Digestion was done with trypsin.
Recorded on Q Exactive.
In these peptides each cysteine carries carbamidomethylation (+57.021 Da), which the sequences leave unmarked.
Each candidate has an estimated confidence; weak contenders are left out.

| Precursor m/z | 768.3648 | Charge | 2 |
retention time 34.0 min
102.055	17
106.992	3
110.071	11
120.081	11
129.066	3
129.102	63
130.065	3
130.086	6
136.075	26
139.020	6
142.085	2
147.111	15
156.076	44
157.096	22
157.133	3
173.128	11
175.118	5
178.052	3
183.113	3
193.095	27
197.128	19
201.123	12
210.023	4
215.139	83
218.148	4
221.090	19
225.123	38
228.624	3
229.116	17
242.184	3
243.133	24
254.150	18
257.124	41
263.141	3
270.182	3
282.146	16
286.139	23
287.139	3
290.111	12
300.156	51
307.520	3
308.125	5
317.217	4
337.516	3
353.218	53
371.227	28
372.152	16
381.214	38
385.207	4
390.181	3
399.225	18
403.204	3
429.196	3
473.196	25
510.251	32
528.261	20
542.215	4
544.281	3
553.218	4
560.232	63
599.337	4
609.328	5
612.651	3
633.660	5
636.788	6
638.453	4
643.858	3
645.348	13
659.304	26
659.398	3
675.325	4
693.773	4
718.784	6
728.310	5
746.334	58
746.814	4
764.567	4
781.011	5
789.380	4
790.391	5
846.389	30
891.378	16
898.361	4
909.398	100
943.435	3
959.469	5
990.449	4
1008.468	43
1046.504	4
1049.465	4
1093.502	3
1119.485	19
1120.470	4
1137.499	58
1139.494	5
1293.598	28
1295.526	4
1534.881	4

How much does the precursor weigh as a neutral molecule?
1534.715 Da, obtained as 2 × (m/z − 1.00728).

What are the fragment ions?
{"y1": 156.076, "y2": 257.124, "y3": 372.152, "y4": 473.196, "y5": 560.232, "y6": 659.304, "y7": 746.334, "y8": 909.398, "y9": 1008.468, "y10": 1137.499, "y12": 1293.598, "b2": 243.133, "b3": 300.156, "b4": 399.225, "b5": 528.261, "b7": 790.391, "y5-18": 542.215, "y7-18": 728.310, "y8-18": 891.378, "y9-18": 990.449, "y10-18": 1119.485, "b2-18": 225.123, "b3-18": 282.146, "b4-18": 381.214, "b5-18": 510.251, "b6-18": 609.328, "a1": 102.055, "a2": 215.139, "a4": 371.227, "int. GV-28": 129.102, "int. GV": 157.096, "int. VE-28": 201.123, "int. VE": 229.116, "int. VY": 263.141, "int. LGV": 270.182, "int. GVE": 286.139, "int. GVEV": 385.207, "immonium H": 110.071, "immonium Y": 136.075}

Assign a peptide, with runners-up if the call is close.
ELGVEVYSVSTDTH [99%]

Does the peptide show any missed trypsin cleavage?
None present.

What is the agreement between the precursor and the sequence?
The m/z should be 768.3648 in theory, so the error is 0.0 ppm.